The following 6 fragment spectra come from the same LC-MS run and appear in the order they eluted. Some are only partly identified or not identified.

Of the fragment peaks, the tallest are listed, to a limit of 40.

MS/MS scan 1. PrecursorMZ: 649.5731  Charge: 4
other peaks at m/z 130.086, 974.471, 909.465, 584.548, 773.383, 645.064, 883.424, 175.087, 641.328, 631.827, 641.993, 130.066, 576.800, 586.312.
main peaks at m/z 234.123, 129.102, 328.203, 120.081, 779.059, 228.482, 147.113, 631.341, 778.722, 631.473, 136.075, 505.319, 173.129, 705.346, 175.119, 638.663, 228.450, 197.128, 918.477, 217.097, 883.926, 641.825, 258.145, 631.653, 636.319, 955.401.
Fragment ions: 147.11 y1 +K, 909.47 y7, 778.72 y20+++, 129.10 y1-H2O, 130.09 y1-NH3, 258.15 y2-NH3, 234.12 a2, 645.06 precursor-H2O++++, 705.35 internal-PAERHN, 120.08 F immonium, 136.08 Y immonium, 779.06 y20+++ 13C
Top hit: NFPAERHNPTVTGHQEQTYLQK (60%) or another sequence or form (40%)

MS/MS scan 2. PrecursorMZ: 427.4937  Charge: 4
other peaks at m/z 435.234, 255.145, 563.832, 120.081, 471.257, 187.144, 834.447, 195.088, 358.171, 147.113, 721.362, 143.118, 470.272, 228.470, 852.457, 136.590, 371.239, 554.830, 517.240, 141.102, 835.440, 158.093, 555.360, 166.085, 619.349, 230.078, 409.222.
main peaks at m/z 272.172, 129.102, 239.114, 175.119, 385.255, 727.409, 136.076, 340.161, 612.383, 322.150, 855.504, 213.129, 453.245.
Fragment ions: 175.12 y1 +R, 272.17 y2 +P, 136.59 y2++, 385.26 y3 +L, 555.36 y5 +GI, 612.38 y6 +G, 727.41 y7 +D, 855.50 y8 +K, 563.83 y11++ +GTI, 239.11 b2 +TH, 340.16 b3 +T, 453.25 b4 +I, 852.46 b8, 158.09 y1-NH3, 255.15 y2-NH3, 554.83 y11-H2O++, 619.35 y12-NH3++, 322.15 b3-H2O, 435.23 b4-H2O, 721.36 b7-H2O, 834.45 b8-H2O, 230.08 internal-DGG, 358.17 internal-KDGG
Top hit: THTIQGTIKDGGILPR (99%)
Modified residues: none; Order not fixed by the main ion series: T1-H2, G6-I8, G12-I13

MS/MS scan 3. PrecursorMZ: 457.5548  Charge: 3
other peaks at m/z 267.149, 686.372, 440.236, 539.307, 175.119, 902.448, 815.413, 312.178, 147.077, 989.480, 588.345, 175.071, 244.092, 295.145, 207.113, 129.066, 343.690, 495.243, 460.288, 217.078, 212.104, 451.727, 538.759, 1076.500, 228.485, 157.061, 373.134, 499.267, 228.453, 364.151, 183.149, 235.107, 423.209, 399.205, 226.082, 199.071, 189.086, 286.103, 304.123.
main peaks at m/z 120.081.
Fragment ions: 175.12 y1 +R, 312.18 y2 +H, 440.24 y3 +Q, 539.31 y4 +V, 686.37 y5 +F, 343.69 y5++, 815.41 y6 +E, 902.45 y7 +S, 451.73 y7++, 989.48 y8 +S, 495.24 y8++, 538.76 y9++ +S, 295.15 b2 +FF, 423.21 y3-NH3, 399.21 y6-H2O++, 267.15 a2, 147.08 internal-SS-CO, 157.06 internal-SS-H2O, 175.07 internal-SS, 207.11 internal-FS-CO, 235.11 internal-FS, 364.15 internal-SEF, 120.08 F immonium
Top hit: FFSSSEFVQHR (99%)
Modified residues: none; Order not fixed by the main ion series: none

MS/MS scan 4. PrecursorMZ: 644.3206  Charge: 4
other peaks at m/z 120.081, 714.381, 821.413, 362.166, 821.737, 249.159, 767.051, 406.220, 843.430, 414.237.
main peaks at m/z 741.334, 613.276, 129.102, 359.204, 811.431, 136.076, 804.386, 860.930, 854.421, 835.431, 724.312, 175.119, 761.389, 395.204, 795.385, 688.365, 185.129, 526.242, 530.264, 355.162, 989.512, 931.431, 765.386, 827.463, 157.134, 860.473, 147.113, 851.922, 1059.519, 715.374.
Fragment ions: 175.12 y1 +R, 395.20 y3 +GY, 526.24 y4 +M, 613.28 y5 +S, 741.33 y6 +Q, 854.42 y7 +I, 804.39 b14++, 860.93 b15++ +I, 724.31 y6-NH3, 362.17 y6-H2O++, 355.16 b3-NH3, 795.39 b14-H2O++, 851.92 b15-H2O++, 136.08 Y immonium
Top hit: KENNSPEHLKDEVSIIQSMGYR (90%)
Modified residues: none; Order not fixed by the main ion series: K1-S14, G20-Y21

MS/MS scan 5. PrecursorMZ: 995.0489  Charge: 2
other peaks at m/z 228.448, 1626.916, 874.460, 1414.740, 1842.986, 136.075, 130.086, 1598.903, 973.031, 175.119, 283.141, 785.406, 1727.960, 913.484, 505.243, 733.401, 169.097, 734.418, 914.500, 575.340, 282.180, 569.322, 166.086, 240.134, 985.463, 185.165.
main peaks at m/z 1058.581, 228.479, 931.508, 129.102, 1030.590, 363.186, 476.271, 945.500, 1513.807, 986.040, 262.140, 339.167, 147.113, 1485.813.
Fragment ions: 147.11 y1 +K, 262.14 y2 +D, 363.19 y3 +T, 476.27 y4 +L, 575.34 y5 +V, 733.40 y7 +GT, 931.51 y9 +PT, 874.46 b8, 945.50 b9 +A, 1058.58 b10 +L, 1414.74 b14, 1513.81 b15 +V, 1626.92 b16 +L, 1727.96 b17 +T, 1842.99 b18 +D, 129.10 y1-H2O, 130.09 y1-NH3, 569.32 b11-H2O++, 1030.59 a10, 1598.90 a16, 986.04 precursor-H2O++, 282.18 internal-ALP
Top hit: SRVTTSLEALPTGTVLTDK (99%)
Modified residues: none; Order not fixed by the main ion series: S1-E8, P11-T12, G13-T14

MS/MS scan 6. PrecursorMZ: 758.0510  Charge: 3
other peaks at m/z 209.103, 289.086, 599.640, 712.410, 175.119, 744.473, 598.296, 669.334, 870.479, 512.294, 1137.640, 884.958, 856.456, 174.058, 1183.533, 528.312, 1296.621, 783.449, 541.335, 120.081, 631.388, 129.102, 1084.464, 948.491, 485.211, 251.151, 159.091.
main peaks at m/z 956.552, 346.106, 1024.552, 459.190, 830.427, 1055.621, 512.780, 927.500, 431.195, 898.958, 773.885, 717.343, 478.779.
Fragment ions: 541.34 y5, 856.46 y7 +WE, 717.34 b8, 129.10 y1-H2O, 948.49 y17-H2O++, 159.09 W immonium
Top hit: SSSPSASLTENELLWEPTPVK (60%) or another sequence or form (40%)

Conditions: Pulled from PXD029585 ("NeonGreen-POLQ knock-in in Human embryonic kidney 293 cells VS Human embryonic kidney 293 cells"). Derived from Homo sapiens. Enzyme used for proteolysis: trypsin. Fragmentation was carried out by HCD, with Orbitrap Exploris 480 as the instrument.